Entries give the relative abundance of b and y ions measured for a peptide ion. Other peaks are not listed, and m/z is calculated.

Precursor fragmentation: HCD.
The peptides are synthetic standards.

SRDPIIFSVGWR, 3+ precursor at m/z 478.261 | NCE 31
175.119: 28 "y(1)", 180.087: 3 "b(3)++", 228.614: 1 "b(4)++", 244.140: 3 "b(2)", 259.148: 5 "y(4)++", 285.156: 3 "b(5)++", 341.698: 1 "b(6)++", 359.167: 23 "b(3)",
361.198: 9 "y(2)", 376.198: 3 "y(6)++", 415.232: 3 "b(7)++", 418.220: 79 "y(3)", 456.220: 29 "b(4)", 458.748: 1 "b(8)++", 508.282: 1 "b(9)++", 517.288: 38 "y(4)",
569.304: 100 "b(5)", 595.322: 1 "y(10)++", 604.320: 75 "y(5)", 673.372: 1 "y(11)++", 682.388: 60 "b(6)", 751.389: 78 "y(6)", 829.457: 7 "b(7)", 864.473: 11 "y(7)",
916.489: 3 "b(8)"

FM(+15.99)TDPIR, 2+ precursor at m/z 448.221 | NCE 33
175.119: 19 "y(1)", 250.645: 1 "y(4)++", 288.203: 3 "y(2)", 295.111: 7 "b(2)", 385.256: 100 "y(3)", 396.159: 1 "b(3)", 500.283: 8 "y(4)", 511.186: 1 "b(4)",
601.330: 32 "y(5)", 748.366: 7 "y(6)"

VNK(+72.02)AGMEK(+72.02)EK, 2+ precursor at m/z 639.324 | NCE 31
147.113: 13 "y(1)", 214.119: 28 "b(2)", 276.155: 13 "y(2)", 368.681: 1 "y(5)++", 414.235: 62 "b(3)", 432.710: 1 "y(7)++", 476.271: 20 "y(3)", 485.272: 4 "b(4)",
532.768: 25 "y(8)++", 542.293: 2 "b(5)", 566.271: 2 "b(9)++", 589.790: 4 "y(9)++", 605.314: 12 "y(4)", 673.334: 1 "b(6)", 736.355: 9 "y(5)", 793.376: 91 "y(6)",
802.376: 2 "b(7)", 864.413: 100 "y(7)", 1064.529: 38 "y(8)", 1178.572: 7 "y(9)"

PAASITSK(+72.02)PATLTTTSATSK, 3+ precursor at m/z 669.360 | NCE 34
147.113: 14 "y(1)", 169.097: 43 "b(2)", 234.145: 11 "y(2)", 240.134: 32 "b(3)", 327.166: 33 "b(4)", 335.193: 17 "y(3)", 406.230: 18 "y(4)", 414.727: 6 "b(8)++",
440.250: 25 "b(5)", 463.253: 5 "b(9)++", 493.262: 19 "y(5)", 498.772: 3 "b(10)++", 541.290: 33 "y(11)++", 541.298: 33 "b(6)", 549.295: 6 "b(11)++", 589.817: 11 "y(12)++",
594.309: 32 "y(6)", 628.330: 15 "b(7)", 695.357: 50 "y(7)", 796.405: 100 "y(8)", 828.446: 29 "b(8)", 909.489: 51 "y(9)", 996.536: 4 "b(10)", 1010.536: 58 "y(10)",
1081.573: 16 "y(11)", 1178.626: 77 "y(12)"

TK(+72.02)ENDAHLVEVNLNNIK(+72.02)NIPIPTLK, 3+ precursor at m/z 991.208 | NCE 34
147.113: 9 "y(1)", 260.197: 14 "y(2)", 302.171: 16 "b(2)", 361.245: 5 "y(3)", 431.214: 6 "b(3)", 434.693: 6 "b(7)++", 458.297: 100 "y(4)", 491.235: 6 "b(8)++",
540.770: 5 "b(9)++", 571.381: 2 "y(5)", 605.291: 12 "b(10)++", 654.825: 4 "b(11)++", 660.284: 2 "b(5)", 668.434: 59 "y(6)", 711.847: 9 "b(12)++", 731.321: 2 "b(6)",
768.389: 5 "b(13)++", 781.518: 8 "y(7)", 825.410: 3 "b(14)++", 868.380: 13 "b(7)", 882.432: 4 "b(15)++", 895.561: 16 "y(8)", 938.974: 4 "b(16)++", 981.464: 19 "b(8)",
1080.532: 21 "b(9)", 1095.677: 30 "y(9)", 1208.761: 6 "y(10)", 1209.575: 22 "b(10)", 1308.643: 16 "b(11)", 1322.804: 6 "y(11)", 1422.686: 10 "b(12)", 1436.847: 6 "y(12)",
1535.770: 7 "b(13)", 1649.813: 4 "b(14)", 1876.940: 2 "b(16)"

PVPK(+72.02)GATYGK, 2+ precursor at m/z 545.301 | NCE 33
147.113: 7 "y(1)", 197.128: 22 "b(2)", 204.134: 11 "y(2)", 367.198: 6 "y(3)", 398.714: 1 "y(7)++", 447.240: 89 "y(8)++", 468.245: 6 "y(4)", 494.297: 1 "b(4)",
496.774: 2 "y(9)++", 539.282: 3 "y(5)", 596.304: 27 "y(6)", 622.356: 1 "b(6)", 723.404: 1 "b(7)", 796.420: 14 "y(7)", 893.473: 100 "y(8)", 992.541: 2 "y(9)"

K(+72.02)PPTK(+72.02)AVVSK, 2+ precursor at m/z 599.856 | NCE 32
147.113: 90 "y(1)", 234.145: 79 "y(2)", 298.176: 87 "b(2)", 333.213: 26 "y(3)", 348.700: 3 "b(5)++", 384.219: 15 "b(6)++", 395.229: 10 "b(3)", 402.745: 6 "y(7)++",
432.282: 15 "y(4)", 451.271: 41 "y(8)++", 483.287: 3 "b(8)++", 496.277: 15 "b(4)", 499.798: 70 "y(9)++", 503.319: 28 "y(5)", 696.393: 3 "b(5)", 703.435: 12 "y(6)",
767.430: 20 "b(6)", 804.483: 1 "y(7)", 866.498: 17 "b(7)", 901.535: 100 "y(8)", 965.567: 4 "b(8)", 998.588: 36 "y(9)"

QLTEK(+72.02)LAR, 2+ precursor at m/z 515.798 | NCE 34
175.119: 87 "y(1)", 242.150: 7 "b(2)", 246.156: 29 "y(2)", 359.240: 34 "y(3)", 451.769: 4 "y(7)++", 559.356: 42 "y(4)", 688.399: 24 "y(5)", 789.446: 100 "y(6)",
902.531: 10 "y(7)"

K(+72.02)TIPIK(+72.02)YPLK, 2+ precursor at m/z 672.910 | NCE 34
147.113: 8 "y(1)", 260.197: 3 "y(2)", 302.171: 30 "b(2)", 357.250: 28 "y(3)", 415.255: 15 "b(3)", 465.787: 14 "y(7)++", 512.308: 1 "b(4)", 520.313: 21 "y(4)",
522.329: 1 "y(8)++", 625.392: 1 "b(5)", 720.429: 13 "y(5)", 833.513: 6 "y(6)", 930.566: 100 "y(7)", 1043.650: 20 "y(8)", 1144.698: 7 "y(9)"